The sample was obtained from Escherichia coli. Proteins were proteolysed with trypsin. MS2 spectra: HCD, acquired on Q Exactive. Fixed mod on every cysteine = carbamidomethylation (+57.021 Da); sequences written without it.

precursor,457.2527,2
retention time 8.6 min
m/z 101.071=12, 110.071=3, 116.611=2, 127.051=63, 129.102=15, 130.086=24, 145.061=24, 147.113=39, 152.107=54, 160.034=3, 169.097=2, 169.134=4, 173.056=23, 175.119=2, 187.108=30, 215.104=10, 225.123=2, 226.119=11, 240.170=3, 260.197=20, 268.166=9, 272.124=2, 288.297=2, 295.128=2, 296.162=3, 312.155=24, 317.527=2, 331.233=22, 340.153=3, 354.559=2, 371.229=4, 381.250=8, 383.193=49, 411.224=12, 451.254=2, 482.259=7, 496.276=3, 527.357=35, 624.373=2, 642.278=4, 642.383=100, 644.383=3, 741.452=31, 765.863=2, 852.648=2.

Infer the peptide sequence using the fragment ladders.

The precursor m/z of 457.2527 at charge 2+ translates to a neutral mass of 912.491 Da.

From a start of water plus a proton (19.018), the y ions read from the C-terminal end:
y1 147.113: +128.095 = K
y2 260.197: +113.084 = L/I
y3 331.233: +71.036 = A
y 527.357: +196.124 = tentatively P + V, order unknown
y 642.383: +115.026 = D
y 741.452: +99.069 = V
From the end of the y ladder to the whole peptide (MH+): 172.05 = tentatively D + G, order unknown

Beginning at a proton (1.007), read the b ions from the N-terminus:
b2 173.056: +172.049 = tentatively D + G, order unknown
b3 272.124: +99.068 = V

Partial sequence: <172.049>VD<196.124>ALK. I and L are not distinguished.

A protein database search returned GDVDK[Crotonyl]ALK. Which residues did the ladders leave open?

- GD: calculated 172.048, observed 172.049
- K[Crotonyl]: calculated 196.121, observed 196.124
Peptide mass: 912.492 Da (calculated).

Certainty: 99%
Marked peaks: 147.113 y1 +K; 260.197 y2 +L; 331.233 y3 +A; 527.357 y4 +K[Crotonyl]; 642.383 y5 +D; 741.452 y6 +V; 371.229 y6++; 173.056 b2 +GD; 272.124 b3 +V; 129.102 y1-H2O; 130.086 y1-NH3; 624.373 y5-H2O; 145.061 a2; 187.108 int(DV-CO); 215.104 int(DV); 240.170 int(K[Crotonyl]A-CO); 268.166 int(K[Crotonyl]A); 312.155 int(DK[Crotonyl]); 381.250 int(K[Crotonyl]AL); 383.193 int(DK[Crotonyl]A); 411.224 int(VDK[Crotonyl]); 482.259 int(VDK[Crotonyl]A); 496.276 int(DK[Crotonyl]AL)